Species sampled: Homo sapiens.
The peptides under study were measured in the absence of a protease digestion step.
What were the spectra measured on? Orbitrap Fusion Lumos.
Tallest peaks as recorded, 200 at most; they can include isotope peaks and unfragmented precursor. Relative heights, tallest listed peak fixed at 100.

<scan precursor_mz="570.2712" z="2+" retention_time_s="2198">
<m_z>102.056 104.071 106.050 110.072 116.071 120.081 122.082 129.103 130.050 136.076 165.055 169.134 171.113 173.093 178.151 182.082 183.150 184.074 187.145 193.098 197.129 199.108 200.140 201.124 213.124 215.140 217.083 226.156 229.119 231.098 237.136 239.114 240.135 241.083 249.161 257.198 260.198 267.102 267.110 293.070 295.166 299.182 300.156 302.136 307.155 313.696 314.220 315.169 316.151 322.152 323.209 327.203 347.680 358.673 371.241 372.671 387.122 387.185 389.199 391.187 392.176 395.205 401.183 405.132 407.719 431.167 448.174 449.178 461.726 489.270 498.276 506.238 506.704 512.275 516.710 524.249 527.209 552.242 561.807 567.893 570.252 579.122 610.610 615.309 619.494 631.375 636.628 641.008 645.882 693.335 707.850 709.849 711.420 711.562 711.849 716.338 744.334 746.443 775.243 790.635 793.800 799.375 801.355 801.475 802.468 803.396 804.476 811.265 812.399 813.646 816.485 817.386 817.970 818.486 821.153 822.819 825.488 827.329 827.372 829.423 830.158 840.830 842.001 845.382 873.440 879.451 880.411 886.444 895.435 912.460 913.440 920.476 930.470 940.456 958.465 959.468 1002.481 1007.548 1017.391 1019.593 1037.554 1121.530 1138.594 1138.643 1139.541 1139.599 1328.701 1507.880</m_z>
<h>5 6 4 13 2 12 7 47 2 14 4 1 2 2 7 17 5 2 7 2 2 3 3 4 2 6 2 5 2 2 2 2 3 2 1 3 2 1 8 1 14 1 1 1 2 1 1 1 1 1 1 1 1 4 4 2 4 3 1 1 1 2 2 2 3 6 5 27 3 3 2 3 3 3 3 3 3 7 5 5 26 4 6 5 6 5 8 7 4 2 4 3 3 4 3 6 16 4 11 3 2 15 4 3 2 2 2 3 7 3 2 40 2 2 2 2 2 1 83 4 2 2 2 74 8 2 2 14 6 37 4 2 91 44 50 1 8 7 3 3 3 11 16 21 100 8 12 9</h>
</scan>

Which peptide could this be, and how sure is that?
- HEKEGYTIY, probability 0.99

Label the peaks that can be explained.
182.08 is y1+ +Y; 295.17 is y2+ +I; 873.44 is y7+; 1002.48 is y8+ +E; 267.11 is b2+ +HE; 395.21 is b3+ +K; 524.25 is b4+ +E; 744.33 is b6+ +GY; 372.67 is b6++; 845.38 is b7+ +T; 958.47 is b8+ +I; 506.24 is b4-H2O+; 827.37 is b7-H2O+; 940.46 is b8-H2O+; 239.11 is a2+; 716.34 is a6+; 817.39 is a7+; 930.47 is a8+; 1139.54 is precursor+; 315.17 is internal KEG; 102.06 is E immonium; 110.07 is H immonium; 136.08 is Y immonium; 959.47 is b8+ isotope

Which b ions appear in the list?
b2, b3, b4, b6, b7 and b8.

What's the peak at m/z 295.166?
The peak at m/z 295.166 is y2+: the last 2 residues (IY), charge 1+.